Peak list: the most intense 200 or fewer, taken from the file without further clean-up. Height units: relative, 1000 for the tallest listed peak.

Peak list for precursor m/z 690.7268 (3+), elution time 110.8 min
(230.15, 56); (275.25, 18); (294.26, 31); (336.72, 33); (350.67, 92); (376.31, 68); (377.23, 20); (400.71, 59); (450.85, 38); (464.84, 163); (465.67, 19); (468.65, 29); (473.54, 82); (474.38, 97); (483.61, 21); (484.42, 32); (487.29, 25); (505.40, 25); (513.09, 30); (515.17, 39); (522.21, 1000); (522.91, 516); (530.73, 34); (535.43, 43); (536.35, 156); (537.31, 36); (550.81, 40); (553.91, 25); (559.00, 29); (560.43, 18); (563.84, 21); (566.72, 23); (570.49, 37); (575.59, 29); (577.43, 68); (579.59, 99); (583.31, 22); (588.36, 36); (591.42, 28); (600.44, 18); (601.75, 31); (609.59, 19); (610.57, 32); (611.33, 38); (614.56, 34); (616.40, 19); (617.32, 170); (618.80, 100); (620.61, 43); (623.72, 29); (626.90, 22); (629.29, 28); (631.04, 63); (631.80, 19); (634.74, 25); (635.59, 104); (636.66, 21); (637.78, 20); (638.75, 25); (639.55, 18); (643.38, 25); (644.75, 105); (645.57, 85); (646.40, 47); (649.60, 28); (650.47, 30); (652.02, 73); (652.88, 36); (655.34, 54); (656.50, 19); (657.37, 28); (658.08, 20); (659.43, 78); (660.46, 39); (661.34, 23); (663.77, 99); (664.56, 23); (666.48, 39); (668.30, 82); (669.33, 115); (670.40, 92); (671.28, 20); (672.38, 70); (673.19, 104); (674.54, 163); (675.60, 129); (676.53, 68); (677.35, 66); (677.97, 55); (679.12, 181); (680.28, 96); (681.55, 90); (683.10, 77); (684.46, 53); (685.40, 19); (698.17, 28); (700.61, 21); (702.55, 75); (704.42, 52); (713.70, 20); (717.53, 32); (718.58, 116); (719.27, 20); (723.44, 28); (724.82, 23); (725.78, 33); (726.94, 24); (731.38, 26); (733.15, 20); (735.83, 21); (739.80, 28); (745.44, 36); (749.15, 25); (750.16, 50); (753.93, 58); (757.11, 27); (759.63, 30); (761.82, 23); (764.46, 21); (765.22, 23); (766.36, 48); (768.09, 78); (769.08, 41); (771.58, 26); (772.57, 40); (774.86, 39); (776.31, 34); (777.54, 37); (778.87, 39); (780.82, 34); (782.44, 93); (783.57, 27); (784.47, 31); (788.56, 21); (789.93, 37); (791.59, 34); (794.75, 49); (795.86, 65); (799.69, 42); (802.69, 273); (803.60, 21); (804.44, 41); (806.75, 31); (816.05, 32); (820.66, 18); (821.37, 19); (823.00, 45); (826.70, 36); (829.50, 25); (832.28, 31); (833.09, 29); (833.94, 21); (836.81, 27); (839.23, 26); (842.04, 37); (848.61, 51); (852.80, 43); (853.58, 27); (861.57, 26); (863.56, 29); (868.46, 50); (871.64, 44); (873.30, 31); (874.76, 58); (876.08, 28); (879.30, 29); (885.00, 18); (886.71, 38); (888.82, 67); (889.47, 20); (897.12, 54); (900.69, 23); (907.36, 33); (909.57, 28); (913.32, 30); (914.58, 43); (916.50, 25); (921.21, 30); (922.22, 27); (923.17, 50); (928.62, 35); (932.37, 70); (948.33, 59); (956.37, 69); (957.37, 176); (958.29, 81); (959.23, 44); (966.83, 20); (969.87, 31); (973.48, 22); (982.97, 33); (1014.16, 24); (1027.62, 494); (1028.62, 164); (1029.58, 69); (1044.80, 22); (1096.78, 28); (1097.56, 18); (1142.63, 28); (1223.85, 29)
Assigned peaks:
m/z 522.21: b5++
m/z 1027.62: y7+
m/z 617.32: y3-H2O+
m/z 1028.62: y7+ isotope
m/z 464.84: b4++
m/z 536.35: y2+
m/z 718.58: b9++
m/z 644.75: b8++
m/z 635.59: y3+
m/z 579.59: b7++
m/z 782.44: y4+
m/z 350.67: b2++
m/z 376.31: y1+
m/z 799.69: b3+
m/z 537.31: y2+ isotope
m/z 1142.63: y8+
m/z 783.57: y4+ isotope
m/z 636.66: y3+ isotope
m/z 700.61: b2+
m/z 377.23: y1+ isotope
Putative peptide: (tmt)-K(tmt)LVEN(deam)GGMFVC(cam)K(tmt)
Estimated probability: 95%
Alternatives: none
PTMs: a TMT 6/10/11-plex tag on the N-terminus, a TMT 6/10/11-plex tag on K1, deamidation on N5, carbamidomethylation on C11 and a TMT 6/10/11-plex tag on K12
Monoisotopic mass: 2069.1622 Da
Mass error: -1.7 ppm
Intensity explained: 27%
Bond coverage: 9 of 11
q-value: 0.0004
Species: Homo sapiens

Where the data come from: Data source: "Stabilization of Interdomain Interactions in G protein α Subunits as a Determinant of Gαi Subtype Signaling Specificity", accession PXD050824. The sample material stems from Homo sapiens. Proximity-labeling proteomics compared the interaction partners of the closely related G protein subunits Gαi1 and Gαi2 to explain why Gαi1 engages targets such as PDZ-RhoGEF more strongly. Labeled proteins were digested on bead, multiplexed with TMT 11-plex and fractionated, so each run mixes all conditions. The protease here was trypsin. Fragmentation: CID; instrument: Orbitrap Fusion. Expect fragment mass errors of up to 0.5 m/z.